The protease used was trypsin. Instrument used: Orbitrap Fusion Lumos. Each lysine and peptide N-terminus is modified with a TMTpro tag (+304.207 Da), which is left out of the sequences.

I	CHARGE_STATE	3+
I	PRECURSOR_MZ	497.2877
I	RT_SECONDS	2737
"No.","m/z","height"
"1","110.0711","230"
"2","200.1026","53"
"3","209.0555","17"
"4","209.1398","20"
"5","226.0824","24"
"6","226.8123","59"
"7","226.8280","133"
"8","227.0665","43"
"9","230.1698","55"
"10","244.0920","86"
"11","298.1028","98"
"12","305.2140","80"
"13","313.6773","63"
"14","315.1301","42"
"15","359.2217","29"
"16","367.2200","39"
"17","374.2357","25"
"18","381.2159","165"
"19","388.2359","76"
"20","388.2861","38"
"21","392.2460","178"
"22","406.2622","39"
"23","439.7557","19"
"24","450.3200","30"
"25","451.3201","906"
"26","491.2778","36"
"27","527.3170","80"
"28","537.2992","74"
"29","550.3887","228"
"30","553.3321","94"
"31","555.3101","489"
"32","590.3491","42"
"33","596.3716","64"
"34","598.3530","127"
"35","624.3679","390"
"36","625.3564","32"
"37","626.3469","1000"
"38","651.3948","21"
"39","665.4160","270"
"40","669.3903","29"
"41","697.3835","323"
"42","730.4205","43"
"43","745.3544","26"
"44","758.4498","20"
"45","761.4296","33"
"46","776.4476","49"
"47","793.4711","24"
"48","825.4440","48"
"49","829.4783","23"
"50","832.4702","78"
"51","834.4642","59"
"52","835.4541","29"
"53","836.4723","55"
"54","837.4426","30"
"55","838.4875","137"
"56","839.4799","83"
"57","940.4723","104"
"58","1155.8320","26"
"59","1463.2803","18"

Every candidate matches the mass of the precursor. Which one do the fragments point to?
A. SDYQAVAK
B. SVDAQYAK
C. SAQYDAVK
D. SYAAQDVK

SYAAQDVK, choice D.

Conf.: very high
Fragment matches:
200.1026  int(AQ)
244.0920  int(QD)
305.2140  intact tag
315.1301  int(AQD)
388.2359  y4-H2O 2+
392.2460  b1
451.3201  y1
527.3170  a2
537.2992  b2-H2O
550.3887  y2
555.3101  b2
598.3530  a3
626.3469  b3
665.4160  y3
669.3903  a4
697.3835  b4
776.4476  y4-NH3
793.4711  y4
825.4440  b5
940.4723  b6